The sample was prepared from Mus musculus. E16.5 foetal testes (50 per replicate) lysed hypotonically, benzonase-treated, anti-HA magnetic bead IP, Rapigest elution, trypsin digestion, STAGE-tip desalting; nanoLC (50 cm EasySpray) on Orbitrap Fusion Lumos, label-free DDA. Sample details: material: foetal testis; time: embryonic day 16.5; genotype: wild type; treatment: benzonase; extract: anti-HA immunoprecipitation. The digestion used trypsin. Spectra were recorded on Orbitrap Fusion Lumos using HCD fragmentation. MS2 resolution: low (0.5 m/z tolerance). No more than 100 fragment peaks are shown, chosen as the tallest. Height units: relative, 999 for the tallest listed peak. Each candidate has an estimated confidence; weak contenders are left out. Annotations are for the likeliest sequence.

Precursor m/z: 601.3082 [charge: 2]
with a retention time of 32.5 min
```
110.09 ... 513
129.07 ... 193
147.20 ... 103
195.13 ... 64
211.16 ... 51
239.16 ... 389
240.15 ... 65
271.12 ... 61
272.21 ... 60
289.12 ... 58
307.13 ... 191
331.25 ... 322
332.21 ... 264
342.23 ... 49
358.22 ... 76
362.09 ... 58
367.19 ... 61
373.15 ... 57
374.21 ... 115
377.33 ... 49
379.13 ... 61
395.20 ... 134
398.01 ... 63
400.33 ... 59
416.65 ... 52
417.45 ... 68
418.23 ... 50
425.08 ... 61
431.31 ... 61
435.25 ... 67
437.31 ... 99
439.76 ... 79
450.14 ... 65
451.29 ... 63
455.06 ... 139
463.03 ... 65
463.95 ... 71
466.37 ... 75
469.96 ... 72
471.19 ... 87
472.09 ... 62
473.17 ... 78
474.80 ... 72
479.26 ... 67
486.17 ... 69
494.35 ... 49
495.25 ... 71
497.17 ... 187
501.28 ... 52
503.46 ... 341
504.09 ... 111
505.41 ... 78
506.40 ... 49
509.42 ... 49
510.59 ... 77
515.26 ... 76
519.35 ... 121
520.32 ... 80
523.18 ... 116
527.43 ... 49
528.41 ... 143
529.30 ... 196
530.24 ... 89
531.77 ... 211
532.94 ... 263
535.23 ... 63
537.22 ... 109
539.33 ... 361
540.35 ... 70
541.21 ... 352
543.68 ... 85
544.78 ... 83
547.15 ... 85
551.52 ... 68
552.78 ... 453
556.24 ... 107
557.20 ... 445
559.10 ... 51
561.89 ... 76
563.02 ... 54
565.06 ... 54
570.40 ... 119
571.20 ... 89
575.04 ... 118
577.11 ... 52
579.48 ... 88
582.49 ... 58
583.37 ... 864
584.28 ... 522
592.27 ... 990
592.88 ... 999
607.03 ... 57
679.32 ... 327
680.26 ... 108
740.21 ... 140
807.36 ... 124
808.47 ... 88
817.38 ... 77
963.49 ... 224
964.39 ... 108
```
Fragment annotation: 592.27 [prec-H2O++], 239.16 [b2], 679.32 [y5], 532.94 [y9++], 963.49 [y8], 129.07 [y1-H2O], 307.13 [y2], 528.41 [b9++], 395.20 [b4], 807.36 [y6], 523.18 [b5], 680.26 [y5 isotope], 964.39 [y8 isotope], 147.20 [y1], 495.25 [a5], 435.25 [y3], 367.19 [a4], 289.12 [y2-H2O], 211.16 [a2]
Rank 1: HTGVKPFQC[+57.0215]K (very strong, 99%)
PTMs: carbamidomethylation on C9; Explained intensity: 25%; Bond coverage: 7 of 9; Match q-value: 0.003; Protein: Wilms tumor protein homolog (Wt1, P22561); Residues: 377-386; Stretches of unproven order: G3-V4, P6-F7